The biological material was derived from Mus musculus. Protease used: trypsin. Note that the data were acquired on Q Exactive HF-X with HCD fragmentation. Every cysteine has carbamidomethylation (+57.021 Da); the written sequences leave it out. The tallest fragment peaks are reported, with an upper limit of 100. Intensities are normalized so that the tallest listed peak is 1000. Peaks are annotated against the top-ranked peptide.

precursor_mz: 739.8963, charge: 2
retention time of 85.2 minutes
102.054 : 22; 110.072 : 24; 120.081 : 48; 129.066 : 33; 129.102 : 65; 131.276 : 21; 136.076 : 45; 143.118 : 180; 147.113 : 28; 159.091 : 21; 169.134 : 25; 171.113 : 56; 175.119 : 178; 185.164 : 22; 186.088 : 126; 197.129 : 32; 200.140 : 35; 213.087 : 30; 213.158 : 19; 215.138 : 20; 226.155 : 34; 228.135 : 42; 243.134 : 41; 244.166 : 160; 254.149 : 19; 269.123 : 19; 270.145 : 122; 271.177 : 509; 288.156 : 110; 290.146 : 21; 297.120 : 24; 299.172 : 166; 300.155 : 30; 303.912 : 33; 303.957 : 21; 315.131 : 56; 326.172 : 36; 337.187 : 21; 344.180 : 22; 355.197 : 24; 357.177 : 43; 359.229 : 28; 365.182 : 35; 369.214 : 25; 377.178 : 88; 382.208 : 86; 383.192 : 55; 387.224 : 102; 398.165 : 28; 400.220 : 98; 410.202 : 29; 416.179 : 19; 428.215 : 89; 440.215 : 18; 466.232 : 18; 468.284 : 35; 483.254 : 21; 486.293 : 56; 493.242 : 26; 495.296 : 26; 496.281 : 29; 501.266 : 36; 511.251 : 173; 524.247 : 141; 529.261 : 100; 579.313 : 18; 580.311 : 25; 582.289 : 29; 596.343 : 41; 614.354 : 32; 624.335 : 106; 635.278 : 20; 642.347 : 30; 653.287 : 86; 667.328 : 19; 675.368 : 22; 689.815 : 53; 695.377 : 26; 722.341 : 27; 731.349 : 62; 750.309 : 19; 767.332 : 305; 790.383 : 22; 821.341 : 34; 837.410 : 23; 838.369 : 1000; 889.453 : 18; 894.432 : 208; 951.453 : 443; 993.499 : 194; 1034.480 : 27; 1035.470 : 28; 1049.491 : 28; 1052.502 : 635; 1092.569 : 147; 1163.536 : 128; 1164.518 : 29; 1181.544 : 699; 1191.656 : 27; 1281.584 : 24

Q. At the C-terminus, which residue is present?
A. R, arginine.

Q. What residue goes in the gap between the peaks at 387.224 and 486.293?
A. Gap: 99.069 | Match: valine (V) | Residue mass: 99.068

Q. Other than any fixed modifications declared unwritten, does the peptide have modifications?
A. No.

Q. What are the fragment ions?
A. 102.05: imm. E; 136.08: imm. Y; 175.12: y1; 270.15: b3-H2O; 288.16: b3; 359.23: a4; 369.21: b4-H2O; 387.22: b4; 400.22: y3-NH3; 410.20: y6-H2O²⁺; 468.28: b5-H2O; 486.29: b5; 580.31: y4; 837.41: y6; 894.43: y7; 993.50: y8; 1092.57: y9

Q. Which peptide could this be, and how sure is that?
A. SSLVVVGQEYLER
Posterior probability: 99%

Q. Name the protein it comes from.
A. Malonate--CoA ligase ACSF3, mitochondrial (Acsf3, Q3URE1), residues 143 to 155.